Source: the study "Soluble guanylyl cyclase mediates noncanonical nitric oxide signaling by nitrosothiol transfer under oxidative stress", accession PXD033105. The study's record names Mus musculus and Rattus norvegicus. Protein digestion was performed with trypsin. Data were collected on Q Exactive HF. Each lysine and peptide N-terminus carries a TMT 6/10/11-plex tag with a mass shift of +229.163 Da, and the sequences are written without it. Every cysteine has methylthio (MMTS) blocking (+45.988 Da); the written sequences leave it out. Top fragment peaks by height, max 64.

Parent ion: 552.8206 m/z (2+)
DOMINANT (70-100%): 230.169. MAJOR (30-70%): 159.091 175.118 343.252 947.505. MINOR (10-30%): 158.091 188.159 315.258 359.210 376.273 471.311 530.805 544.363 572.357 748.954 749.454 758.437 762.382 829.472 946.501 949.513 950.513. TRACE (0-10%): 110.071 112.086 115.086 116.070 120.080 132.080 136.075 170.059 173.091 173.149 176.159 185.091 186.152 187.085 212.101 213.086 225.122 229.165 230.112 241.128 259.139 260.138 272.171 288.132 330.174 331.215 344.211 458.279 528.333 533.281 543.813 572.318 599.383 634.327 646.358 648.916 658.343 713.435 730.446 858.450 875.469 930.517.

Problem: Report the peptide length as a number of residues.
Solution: The peptide is 7 residues long.

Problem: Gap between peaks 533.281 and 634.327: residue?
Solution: The gap equals 101.046 and corresponds to threonine (T), which has a residue mass of 101.048.

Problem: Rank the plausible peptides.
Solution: LQTWATR (firm)

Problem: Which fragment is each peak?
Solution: imm(R-NH3) = 112.086, y1-NH3 = 158.091, imm(W) = 159.091, y1 = 175.118, tag ion = 230.169, y2-NH3 = 259.139, a1 = 315.258, y3-NH3 = 330.174, b1 = 343.252, b2 = 471.311, y4 = 533.281, precursor-H2O^2+ = 543.813, a3 = 544.363, b3 = 572.357, y5 = 634.327, a4 = 730.446, b4 = 758.437, y6 = 762.382, b5 = 829.472, b6 = 930.517

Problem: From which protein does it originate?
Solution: Aldehyde dehydrogenase family 16 member A1 (Aldh16a1, Q3T1L0, Rattus norvegicus), residues 631 to 637.

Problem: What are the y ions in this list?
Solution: y1, y4, y5 and y6.

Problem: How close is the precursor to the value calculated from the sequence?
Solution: The m/z should be 552.8218 in theory, so the error is -2.2 ppm.

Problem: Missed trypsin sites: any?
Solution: None.